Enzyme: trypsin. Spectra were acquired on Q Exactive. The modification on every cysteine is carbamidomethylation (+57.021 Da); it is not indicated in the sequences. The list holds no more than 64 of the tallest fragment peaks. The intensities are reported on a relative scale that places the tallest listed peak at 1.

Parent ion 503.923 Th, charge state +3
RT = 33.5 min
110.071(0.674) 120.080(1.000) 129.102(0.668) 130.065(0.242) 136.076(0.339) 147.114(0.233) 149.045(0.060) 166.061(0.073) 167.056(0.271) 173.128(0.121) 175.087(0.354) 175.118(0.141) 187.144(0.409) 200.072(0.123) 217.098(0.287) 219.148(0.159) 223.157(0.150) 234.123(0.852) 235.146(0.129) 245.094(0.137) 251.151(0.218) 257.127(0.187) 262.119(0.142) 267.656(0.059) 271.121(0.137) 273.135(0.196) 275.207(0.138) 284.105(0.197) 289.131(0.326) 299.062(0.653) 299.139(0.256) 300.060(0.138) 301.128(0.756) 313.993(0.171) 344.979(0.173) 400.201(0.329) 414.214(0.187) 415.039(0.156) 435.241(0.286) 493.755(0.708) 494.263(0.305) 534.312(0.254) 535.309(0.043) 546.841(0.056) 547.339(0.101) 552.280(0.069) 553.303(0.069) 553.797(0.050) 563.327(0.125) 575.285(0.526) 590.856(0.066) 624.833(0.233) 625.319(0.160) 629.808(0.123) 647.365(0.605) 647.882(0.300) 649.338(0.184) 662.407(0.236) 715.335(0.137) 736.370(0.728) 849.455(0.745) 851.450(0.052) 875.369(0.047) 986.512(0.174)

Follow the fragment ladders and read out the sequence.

Since the precursor at m/z 503.923 has charge 3+, its neutral mass is 1508.747 Da.

The y series is read from the C-terminus and starts from water plus a proton (19.018):
y1 147.114: +128.096 = K
y2 275.207: +128.093 = K
y3 435.241: +160.034 = C(+57.02)
y4 534.312: +99.071 = V
y5 649.338: +115.026 = D
y6 736.370: +87.032 = S
y7 849.455: +113.085 = L/I
y8 986.512: +137.057 = H
Gap between the last y ion and the whole peptide (MH+): 523.24 = a gap, left open

From these steps alone: (523.24 Da)HLSDVCKK. Any L could be I.

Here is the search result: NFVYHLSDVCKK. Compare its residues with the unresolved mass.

NFVY accounts for the 523.24 gap (calc. 523.243).
Calculated mass 1508.745 Da; observed 1508.747 Da.

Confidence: 0.99
Matched peaks: {"110.071": "imm. H", "120.080": "imm. F", "129.102": "y1-H2O", "136.076": "imm. Y", "147.114": "y1", "223.157": "internal HL-CO", "234.123": "a2", "245.094": "b2-NH3", "251.151": "internal HL", "262.119": "b2", "267.656": "y4++", "275.207": "y2", "400.201": "internal VYH", "414.214": "internal YHL", "435.241": "y3", "493.755": "y8++", "534.312": "y4", "575.285": "y9++", "624.833": "y10++", "649.338": "y5", "736.370": "y6", "849.455": "y7", "986.512": "y8"}